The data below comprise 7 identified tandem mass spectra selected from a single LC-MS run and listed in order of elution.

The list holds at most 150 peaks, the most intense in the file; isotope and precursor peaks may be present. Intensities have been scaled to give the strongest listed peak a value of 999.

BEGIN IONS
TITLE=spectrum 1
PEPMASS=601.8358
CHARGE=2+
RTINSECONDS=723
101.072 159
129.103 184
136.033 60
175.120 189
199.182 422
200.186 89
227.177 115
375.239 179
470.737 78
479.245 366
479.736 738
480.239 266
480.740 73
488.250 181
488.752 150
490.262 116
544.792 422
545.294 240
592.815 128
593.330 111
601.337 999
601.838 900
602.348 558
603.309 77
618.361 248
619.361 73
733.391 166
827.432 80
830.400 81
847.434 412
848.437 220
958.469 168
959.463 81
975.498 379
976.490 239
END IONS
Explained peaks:
101.072,imm. Q
175.120,y1
199.182,a2
200.186,a2+i
227.177,b2
375.239,y3
479.245,y8-H2O²⁺
479.736,y8-NH3²⁺
480.239,y8-NH3²⁺+i
480.740,y8-NH3²⁺+2i
488.250,y8²⁺
488.752,y8²⁺+i
490.262,y4
544.792,y9²⁺
545.294,y9²⁺+i
601.337,parent²⁺
601.838,parent²⁺+i
618.361,y5
619.361,y5+i
733.391,y6
827.432,b7
830.400,y7-NH3
847.434,y7
848.437,y7+i
958.469,y8-NH3
975.498,y8
ID: LLQNDKDISR selected as M+1
P(correct): 0.99
Alternatives: none in contention

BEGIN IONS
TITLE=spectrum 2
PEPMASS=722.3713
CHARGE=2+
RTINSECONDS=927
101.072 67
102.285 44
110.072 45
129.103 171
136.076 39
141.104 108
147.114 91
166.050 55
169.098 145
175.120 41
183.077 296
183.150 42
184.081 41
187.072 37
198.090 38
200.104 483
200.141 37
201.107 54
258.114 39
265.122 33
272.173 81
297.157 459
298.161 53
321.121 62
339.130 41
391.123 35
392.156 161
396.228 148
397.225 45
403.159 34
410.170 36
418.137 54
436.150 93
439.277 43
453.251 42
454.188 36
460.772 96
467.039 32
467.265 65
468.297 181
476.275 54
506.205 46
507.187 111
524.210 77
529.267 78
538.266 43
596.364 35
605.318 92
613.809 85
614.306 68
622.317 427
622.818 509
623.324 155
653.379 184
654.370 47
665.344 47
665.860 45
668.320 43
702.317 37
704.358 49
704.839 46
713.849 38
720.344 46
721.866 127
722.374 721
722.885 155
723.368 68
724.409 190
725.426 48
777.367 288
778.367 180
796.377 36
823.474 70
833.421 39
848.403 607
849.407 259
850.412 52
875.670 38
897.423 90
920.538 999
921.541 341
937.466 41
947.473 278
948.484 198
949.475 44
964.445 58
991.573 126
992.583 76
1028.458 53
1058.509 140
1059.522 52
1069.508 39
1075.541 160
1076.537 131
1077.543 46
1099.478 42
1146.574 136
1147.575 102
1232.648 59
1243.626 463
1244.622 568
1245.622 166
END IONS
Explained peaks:
101.072,imm. Q
129.103,y1-H2O
141.104,internal-PA-CO
147.114,y1
169.098,internal-PA
183.077,b2-NH3
184.081,b2-NH3+i
200.104,b2
201.107,b2+i
297.157,b3
298.161,b3+i
396.228,internal-PAQV
467.265,internal-PAQVA
476.275,y4
529.267,y10-H2O²⁺
538.266,y10²⁺
605.318,y5
613.809,y12-NH3²⁺
614.306,y12-NH3²⁺+i
622.317,y12²⁺
622.818,y12²⁺+i
623.324,y12²⁺+2i
720.344,y6
721.866,parent²⁺
722.374,parent²⁺+i
777.367,y7
778.367,y7+i
848.403,y8
849.407,y8+i
850.412,y8+2i
947.473,y9
948.484,y9+i
1058.509,y10-NH3
1075.541,y10
1076.537,y10+i
1077.543,y10+2i
1146.574,y11
1147.575,y11+i
1243.626,y12
1244.622,y12+i
1245.622,y12+2i
ID: AQPAQVAGDESLEK selected as M+1
P(correct): 0.90
Alternatives: none in contention

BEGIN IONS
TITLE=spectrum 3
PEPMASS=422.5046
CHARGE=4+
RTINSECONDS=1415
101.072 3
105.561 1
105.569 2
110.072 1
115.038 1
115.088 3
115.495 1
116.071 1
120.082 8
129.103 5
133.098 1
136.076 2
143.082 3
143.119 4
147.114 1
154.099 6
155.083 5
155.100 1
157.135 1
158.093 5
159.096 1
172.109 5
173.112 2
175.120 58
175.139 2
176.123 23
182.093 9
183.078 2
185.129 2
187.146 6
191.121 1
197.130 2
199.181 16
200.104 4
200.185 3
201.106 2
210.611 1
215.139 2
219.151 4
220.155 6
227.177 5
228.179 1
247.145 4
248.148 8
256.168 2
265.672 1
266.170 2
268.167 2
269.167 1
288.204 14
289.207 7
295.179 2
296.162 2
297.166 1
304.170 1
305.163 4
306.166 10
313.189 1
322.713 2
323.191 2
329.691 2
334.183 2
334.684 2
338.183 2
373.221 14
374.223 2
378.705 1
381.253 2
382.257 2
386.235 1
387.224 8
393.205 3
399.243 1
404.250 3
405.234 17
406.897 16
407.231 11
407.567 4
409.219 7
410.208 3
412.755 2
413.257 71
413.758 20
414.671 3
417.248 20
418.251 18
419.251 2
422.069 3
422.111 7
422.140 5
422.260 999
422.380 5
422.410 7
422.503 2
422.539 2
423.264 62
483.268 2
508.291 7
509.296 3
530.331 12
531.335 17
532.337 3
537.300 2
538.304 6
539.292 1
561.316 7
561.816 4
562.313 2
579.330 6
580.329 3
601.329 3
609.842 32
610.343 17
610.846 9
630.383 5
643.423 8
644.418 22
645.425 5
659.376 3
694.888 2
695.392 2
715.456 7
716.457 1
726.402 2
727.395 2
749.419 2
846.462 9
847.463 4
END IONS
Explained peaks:
110.072,imm. H
158.093,y1-NH3
159.096,y1-NH3+i
175.120,y1
199.181,a2
200.185,a2+i
227.177,b2
228.179,b2+i
256.168,internal-LAA
268.167,internal-AVP
269.167,internal-AVP+i
373.221,y3
374.223,y3+i
406.897,y11³⁺
407.231,y11³⁺+i
407.567,y11³⁺+2i
483.268,y8²⁺
561.316,y10²⁺
561.816,y10²⁺+i
562.313,y10²⁺+2i
601.329,y11-NH3²⁺
609.842,y11²⁺
610.343,y11²⁺+i
610.846,y11²⁺+2i
659.376,y12²⁺
ID: LLAAVPGVHALRDPTR selected as M+1
P(correct): 0.99
Alternatives: none in contention

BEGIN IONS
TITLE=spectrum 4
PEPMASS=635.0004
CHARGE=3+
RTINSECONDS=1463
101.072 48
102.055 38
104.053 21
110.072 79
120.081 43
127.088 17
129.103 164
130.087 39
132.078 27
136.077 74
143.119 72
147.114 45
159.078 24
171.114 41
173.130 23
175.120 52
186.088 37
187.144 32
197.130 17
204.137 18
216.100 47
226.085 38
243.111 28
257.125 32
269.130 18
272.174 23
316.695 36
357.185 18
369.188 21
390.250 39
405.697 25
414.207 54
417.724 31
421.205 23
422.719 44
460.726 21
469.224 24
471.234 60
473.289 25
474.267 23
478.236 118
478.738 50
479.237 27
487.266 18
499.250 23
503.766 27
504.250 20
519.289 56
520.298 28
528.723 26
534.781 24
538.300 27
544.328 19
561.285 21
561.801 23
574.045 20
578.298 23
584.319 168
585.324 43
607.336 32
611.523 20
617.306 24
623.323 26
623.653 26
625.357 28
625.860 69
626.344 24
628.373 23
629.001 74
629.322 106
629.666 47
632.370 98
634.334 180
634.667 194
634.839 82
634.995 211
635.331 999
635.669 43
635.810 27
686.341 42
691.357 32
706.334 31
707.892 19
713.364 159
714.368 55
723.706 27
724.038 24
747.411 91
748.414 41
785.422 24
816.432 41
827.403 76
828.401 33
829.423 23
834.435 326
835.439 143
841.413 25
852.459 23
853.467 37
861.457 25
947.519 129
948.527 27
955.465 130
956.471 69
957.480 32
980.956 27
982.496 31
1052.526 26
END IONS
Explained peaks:
101.072,imm. Q
102.055,imm. E
129.103,y1-H2O
130.087,y1-NH3
136.077,b3²⁺
147.114,y1
243.111,internal-NQ
316.695,y5²⁺
357.185,b7²⁺
390.250,y3
405.697,b8-NH3²⁺
414.207,b8²⁺
417.724,y7²⁺
469.224,b9-H2O²⁺
471.234,b5
474.267,y8²⁺
478.236,b9²⁺
478.738,b9²⁺+i
479.237,b9²⁺+2i
519.289,y4
520.298,y4+i
534.781,b10²⁺
538.300,y9²⁺
578.298,b11²⁺
584.319,b6
585.324,b6+i
629.001,parent-NH3³⁺
632.370,y5
634.667,parent³⁺
713.364,b7
714.368,b7+i
747.411,y6
748.414,y6+i
816.432,y7-H2O
827.403,b8
828.401,b8+i
834.435,y7
835.439,y7+i
947.519,y8
948.527,y8+i
955.465,b9
956.471,b9+i
957.480,b9+2i
ID: GRGEAIENQLSDLESRK selected as M+1
P(correct): 0.99
Alternatives: none in contention

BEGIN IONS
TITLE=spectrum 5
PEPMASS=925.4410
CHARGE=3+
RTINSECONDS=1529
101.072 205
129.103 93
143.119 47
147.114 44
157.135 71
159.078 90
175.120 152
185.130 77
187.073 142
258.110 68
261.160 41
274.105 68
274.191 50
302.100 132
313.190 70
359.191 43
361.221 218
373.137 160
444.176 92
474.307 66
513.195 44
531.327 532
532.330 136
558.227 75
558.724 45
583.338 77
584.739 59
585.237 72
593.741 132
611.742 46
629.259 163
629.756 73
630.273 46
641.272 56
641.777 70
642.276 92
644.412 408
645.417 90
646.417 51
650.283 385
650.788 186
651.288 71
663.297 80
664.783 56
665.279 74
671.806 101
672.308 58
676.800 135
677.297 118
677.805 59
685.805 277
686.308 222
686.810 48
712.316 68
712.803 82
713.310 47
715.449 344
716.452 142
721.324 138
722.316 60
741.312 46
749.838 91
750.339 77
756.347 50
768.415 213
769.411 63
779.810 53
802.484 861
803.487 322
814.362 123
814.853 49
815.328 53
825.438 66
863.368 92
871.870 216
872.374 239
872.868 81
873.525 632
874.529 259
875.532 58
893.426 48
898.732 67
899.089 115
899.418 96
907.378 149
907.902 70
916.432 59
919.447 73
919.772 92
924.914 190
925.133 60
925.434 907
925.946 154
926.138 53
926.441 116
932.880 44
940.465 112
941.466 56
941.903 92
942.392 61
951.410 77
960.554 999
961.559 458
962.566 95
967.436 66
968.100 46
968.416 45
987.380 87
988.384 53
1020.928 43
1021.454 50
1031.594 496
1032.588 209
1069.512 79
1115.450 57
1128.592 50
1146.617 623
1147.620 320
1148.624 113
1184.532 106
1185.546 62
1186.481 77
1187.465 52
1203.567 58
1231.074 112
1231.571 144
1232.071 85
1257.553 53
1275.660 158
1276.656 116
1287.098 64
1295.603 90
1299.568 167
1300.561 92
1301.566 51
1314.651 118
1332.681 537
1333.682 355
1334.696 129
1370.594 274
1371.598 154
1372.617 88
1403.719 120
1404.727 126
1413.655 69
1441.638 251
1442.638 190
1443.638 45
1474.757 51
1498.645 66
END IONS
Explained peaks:
101.072,imm. Q
157.135,a2
159.078,internal-AS
175.120,y1
185.130,b2
187.073,internal-DA
258.110,internal-DAA
274.105,internal-DAS
274.191,y2
302.100,internal-GDE
313.190,b3
361.221,y3
373.137,internal-DDAA
474.307,y4
531.327,y5
532.330,y5+i
583.338,b6
641.272,b13-H2O²⁺
641.777,b13-NH3²⁺
642.276,b13-NH3²⁺+i
644.412,y6
645.417,y6+i
646.417,y6+2i
650.283,b13²⁺
650.788,b13²⁺+i
651.288,b13²⁺+2i
676.800,b14-H2O²⁺
677.297,b14-H2O²⁺+i
685.805,b14²⁺
686.308,b14²⁺+i
686.810,b14²⁺+2i
712.316,b15-H2O²⁺
712.803,b15-NH3²⁺
713.310,b15-NH3²⁺+i
715.449,y7
716.452,y7+i
721.324,b15²⁺
741.312,b16-NH3²⁺
749.838,b16²⁺
750.339,b16²⁺+i
768.415,b8
769.411,b8+i
802.484,y8
803.487,y8+i
814.362,b17²⁺
825.438,b9
871.870,b18²⁺
872.374,b18²⁺+i
872.868,b18²⁺+2i
873.525,y9
874.529,y9+i
875.532,y9+2i
907.378,b19²⁺
940.465,b10
941.466,b10+i
941.903,b20-H2O²⁺
942.392,b20-NH3²⁺
960.554,y10
961.559,y10+i
962.566,y10+2i
1020.928,b22-H2O²⁺
1031.594,y11
1032.588,y11+i
1069.512,b11
1146.617,y12
1147.620,y12+i
1148.624,y12+2i
1184.532,b12
1231.074,y26²⁺
1231.571,y26²⁺+i
1232.071,y26²⁺+2i
1275.660,y13
1276.656,y13+i
1299.568,b13
1300.561,b13+i
1301.566,b13+2i
1332.681,y14
1333.682,y14+i
1334.696,y14+2i
1370.594,b14
1371.598,b14+i
1403.719,y15
1404.727,y15+i
1441.638,b15
1442.638,b15+i
1443.638,b15+2i
1474.757,y16
1498.645,b16
ID: LAQGGRGQGDEDDAAGEDASASALGLSVR selected as M+1
P(correct): 0.99
Alternatives: none in contention

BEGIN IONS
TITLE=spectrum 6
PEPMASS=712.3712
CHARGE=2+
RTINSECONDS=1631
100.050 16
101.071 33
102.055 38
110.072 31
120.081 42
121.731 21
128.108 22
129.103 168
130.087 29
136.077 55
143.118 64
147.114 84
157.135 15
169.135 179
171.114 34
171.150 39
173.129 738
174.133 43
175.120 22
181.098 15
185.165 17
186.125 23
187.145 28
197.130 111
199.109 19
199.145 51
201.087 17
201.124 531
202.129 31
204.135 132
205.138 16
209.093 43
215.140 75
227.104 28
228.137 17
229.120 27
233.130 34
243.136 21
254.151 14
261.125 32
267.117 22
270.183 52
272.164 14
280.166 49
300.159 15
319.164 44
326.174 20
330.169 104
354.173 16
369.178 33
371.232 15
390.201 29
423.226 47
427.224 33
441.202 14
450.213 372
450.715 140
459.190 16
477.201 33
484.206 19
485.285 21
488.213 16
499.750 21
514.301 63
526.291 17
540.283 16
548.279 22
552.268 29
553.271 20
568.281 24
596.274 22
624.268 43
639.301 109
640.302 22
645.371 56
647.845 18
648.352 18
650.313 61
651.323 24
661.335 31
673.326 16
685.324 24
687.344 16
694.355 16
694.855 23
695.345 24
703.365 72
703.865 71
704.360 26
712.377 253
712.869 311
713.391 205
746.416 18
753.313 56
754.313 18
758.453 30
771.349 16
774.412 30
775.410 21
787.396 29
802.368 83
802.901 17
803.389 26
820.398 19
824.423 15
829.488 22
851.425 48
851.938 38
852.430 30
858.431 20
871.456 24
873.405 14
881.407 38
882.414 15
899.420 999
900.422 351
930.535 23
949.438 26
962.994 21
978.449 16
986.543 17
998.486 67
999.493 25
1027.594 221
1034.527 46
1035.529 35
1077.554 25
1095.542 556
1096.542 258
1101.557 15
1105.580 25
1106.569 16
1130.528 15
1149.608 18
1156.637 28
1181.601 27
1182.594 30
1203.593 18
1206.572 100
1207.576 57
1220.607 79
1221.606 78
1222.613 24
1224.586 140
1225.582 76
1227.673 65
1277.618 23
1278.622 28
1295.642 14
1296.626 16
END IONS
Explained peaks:
102.055,a1
120.081,imm. F
129.103,y1-H2O
130.087,y1-NH3
136.077,imm. Y
147.114,y1
186.125,y2-H2O
204.135,y2
205.138,y2+i
215.140,a2
243.136,b2
319.164,y3
390.201,b3
427.224,b7-H2O²⁺
639.301,b11²⁺
647.845,y11²⁺
648.352,y11²⁺+i
650.313,y6
651.323,y6+i
661.335,b5
703.365,parent-H2O²⁺
703.865,parent-H2O²⁺+i
704.360,parent-H2O²⁺+2i
746.416,a6
774.412,b6
775.410,b6+i
871.456,b7
1034.527,b8
1035.529,b8+i
1105.580,b9
1181.601,y10
1182.594,y10+i
1203.593,b10-NH3
1220.607,b10
1221.606,b10+i
1222.613,b10+2i
1277.618,b11
1278.622,b11+i
ID: EIFDRIPYADGK
P(correct): 0.95
Alternatives: none in contention

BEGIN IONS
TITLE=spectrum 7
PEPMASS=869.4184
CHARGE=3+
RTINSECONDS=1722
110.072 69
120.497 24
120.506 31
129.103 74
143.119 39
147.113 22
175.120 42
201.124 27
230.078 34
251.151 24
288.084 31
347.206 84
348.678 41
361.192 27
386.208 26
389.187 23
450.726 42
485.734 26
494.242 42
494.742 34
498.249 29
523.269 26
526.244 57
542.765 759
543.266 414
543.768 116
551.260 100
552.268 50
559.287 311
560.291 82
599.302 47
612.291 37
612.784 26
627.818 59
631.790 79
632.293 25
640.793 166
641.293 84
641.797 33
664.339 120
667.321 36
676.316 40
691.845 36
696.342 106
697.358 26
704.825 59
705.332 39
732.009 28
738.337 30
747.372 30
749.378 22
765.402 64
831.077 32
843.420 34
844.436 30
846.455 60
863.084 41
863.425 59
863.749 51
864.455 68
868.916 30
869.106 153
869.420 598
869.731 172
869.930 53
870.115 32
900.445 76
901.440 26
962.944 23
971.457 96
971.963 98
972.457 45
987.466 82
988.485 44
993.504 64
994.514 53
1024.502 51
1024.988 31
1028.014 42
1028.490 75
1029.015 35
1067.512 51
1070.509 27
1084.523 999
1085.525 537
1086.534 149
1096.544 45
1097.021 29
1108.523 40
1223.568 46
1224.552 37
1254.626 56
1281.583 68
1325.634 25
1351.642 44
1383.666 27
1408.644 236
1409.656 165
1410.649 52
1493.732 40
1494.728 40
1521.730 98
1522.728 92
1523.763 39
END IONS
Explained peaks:
110.072,imm. H
175.120,y1
201.124,internal-TV
230.078,b3
251.151,internal-HI
288.084,internal-DDG
347.206,y3
348.678,y6²⁺
389.187,internal-PSGF
450.726,y8²⁺
485.734,y9-NH3²⁺
494.242,y9²⁺
494.742,y9²⁺+i
523.269,a6
526.244,internal-PSGFH
542.765,y10²⁺
543.266,y10²⁺+i
543.768,y10²⁺+2i
551.260,b6
552.268,b6+i
559.287,y5
560.291,y5+i
599.302,y11²⁺
612.291,b12²⁺
627.818,y12²⁺
631.790,b13-H2O²⁺
632.293,b13-H2O²⁺+i
640.793,b13²⁺
641.293,b13²⁺+i
641.797,b13²⁺+2i
664.339,b7
667.321,b14-H2O²⁺
676.316,b14²⁺
691.845,y14²⁺
696.342,y6
704.825,b15²⁺
705.332,b15²⁺+i
747.372,b8-H2O
765.402,b8
843.420,y7
846.455,b9-H2O
863.084,parent-H2O³⁺
863.425,parent-H2O³⁺+i
864.455,b9
900.445,y8
962.944,y19-NH3²⁺
971.457,y19²⁺
971.963,y19²⁺+i
972.457,y19²⁺+2i
987.466,y9
993.504,b10
994.514,b10+i
1028.014,y20²⁺
1067.512,y10-NH3
1084.523,y10
1085.525,y10+i
1086.534,y10+2i
1096.544,y21²⁺
1108.523,b11
1223.568,b12
1254.626,y12
1351.642,b14
1408.644,b15
1409.656,b15+i
1410.649,b15+2i
1493.732,a16
1494.728,a16+i
1521.730,b16
1522.728,b16+i
ID: DGGLAHITVEDDGAGLPSGFHPDATR selected as M+1
P(correct): 0.99
Alternatives: none in contention

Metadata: Sample details: material: cells; genotype: wild type; treatment: electron donor: methanol; dose: 20 mM; medium: sulfate basal medium with cobalt and vitamin B12; time: mid-exponential phase. Peptides were generated by digestion with trypsin. Instrument: Orbitrap Exploris 480, HCD.